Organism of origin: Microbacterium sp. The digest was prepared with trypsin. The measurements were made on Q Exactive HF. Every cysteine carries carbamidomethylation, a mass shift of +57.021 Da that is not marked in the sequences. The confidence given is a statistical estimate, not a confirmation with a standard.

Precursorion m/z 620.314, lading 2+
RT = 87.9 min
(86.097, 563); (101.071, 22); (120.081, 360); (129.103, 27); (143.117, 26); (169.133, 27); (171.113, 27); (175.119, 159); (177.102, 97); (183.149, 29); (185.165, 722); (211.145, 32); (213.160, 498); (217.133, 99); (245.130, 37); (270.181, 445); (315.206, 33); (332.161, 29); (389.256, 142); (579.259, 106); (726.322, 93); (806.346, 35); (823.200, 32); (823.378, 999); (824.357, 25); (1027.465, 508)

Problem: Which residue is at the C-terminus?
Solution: It is arginine (R).

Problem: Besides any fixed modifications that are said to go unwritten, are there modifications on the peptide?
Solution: Modifications to report: none.

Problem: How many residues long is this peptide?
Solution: Its length is 11 residues.

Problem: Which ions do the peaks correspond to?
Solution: y_7 at 823.38, a_2 at 185.17, imm. L/I at 86.10, y_9 at 1027.47, b_2 at 213.16, b_3 at 270.18, imm. F at 120.08, y_1 at 175.12, y_5 at 579.26, int FP-CO at 217.13, y_6 at 726.32, int FP at 245.13, y_7-NH3 at 806.35, int PFS at 332.16, int LG at 171.11, int LG-CO at 143.12

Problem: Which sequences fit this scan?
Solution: VLGFPFSMGER - 99%